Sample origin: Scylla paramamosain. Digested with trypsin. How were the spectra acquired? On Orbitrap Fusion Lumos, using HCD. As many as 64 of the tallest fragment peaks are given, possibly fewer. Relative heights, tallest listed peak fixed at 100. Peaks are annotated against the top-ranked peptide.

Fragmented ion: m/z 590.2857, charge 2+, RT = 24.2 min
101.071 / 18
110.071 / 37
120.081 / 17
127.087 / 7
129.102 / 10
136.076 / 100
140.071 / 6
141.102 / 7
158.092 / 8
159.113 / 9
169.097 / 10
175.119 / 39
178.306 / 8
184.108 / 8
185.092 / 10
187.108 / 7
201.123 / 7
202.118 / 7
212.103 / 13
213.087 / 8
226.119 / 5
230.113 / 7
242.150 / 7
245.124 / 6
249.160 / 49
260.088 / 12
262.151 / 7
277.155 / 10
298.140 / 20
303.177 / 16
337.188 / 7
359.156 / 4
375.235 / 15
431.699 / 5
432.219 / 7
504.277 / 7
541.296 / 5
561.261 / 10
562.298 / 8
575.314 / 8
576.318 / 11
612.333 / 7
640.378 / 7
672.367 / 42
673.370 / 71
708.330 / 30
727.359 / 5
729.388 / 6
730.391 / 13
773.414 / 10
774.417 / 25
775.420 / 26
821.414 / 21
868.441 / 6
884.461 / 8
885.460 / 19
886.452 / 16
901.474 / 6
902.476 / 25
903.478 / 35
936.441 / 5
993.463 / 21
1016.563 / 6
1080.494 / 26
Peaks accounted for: 175.119 y1 +R; 303.177 y2 +Q; 432.219 y3 +E; 561.261 y4 +E; 708.330 y5 +F; 821.414 y6 +I; 936.441 y7 +D; 993.463 y8 +G; 1080.494 y9 +S; 187.108 b2 +VS; 359.156 b4 +GD; 158.092 y1-NH3; 169.097 b2-H2O; 226.119 b3-H2O; 159.113 a2; 260.088 int. SGD; 101.071 Q immonium; 120.081 F immonium
Ranked matches:
#1 VSGDIFEEQR (prob. 99%)
PTMs: none | Calculated monoisotopic mass: 1178.5568 Da | Explained intensity: 27% | Bond coverage: 9 of 9 | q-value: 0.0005 | From protein: VWFD domain-containing protein (O3P69_005901, A0AAW0U7J7) | Organism: Scylla paramamosain | Precursor neutral mass: 1178.557 Da